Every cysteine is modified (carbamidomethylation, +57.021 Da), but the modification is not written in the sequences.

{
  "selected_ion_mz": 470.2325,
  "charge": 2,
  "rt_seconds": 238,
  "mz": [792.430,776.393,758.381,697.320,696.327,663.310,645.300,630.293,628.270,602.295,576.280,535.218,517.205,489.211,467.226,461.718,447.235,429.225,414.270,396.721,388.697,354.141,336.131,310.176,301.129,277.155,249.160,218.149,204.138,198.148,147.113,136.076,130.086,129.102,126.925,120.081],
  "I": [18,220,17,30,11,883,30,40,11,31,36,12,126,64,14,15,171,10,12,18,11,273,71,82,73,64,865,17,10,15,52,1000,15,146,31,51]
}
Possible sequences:
1) YISEHYK (prob. 0.99)
Elemental formula: C44H62N10O13
Calculated monoisotopic mass: 938.4498 Da
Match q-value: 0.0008
Protein: Histone H5 (2, A0A2B4SQ72)
Organism: Stylophora pistillata
Precursor neutral mass: 938.450 Da
Residues the ladder does not order: none
Peak annotations: 147.11 y1, 310.18 y2, 447.24 y3, 576.28 y4, 663.31 y5, 776.39 y6, 388.70 y6++, 277.16 b2, 630.29 b5, 129.10 y1-H2O, 130.09 y1-NH3, 429.23 y3-H2O, 645.30 y5-H2O, 758.38 y6-H2O, 249.16 a2, 602.30 a5, 461.72 parent-NH3++, 301.13 int(HY), 336.13 int(SEH-H2O), 354.14 int(SEH), 467.23 int(ISEH), 517.21 int(SEHY), 136.08 immonium Y

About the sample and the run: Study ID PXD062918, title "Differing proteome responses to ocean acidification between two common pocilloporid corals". The sample originates from Stylophora pistillata. Recorded for this sample: material: whole body tissue; treatment: seawater pCO2 ~940 ppm; time: 62 days; medium: seawater at 28 C; method: Q Exactive HF, label-free. Peptides were generated by digestion with trypsin. Fragmented by HCD.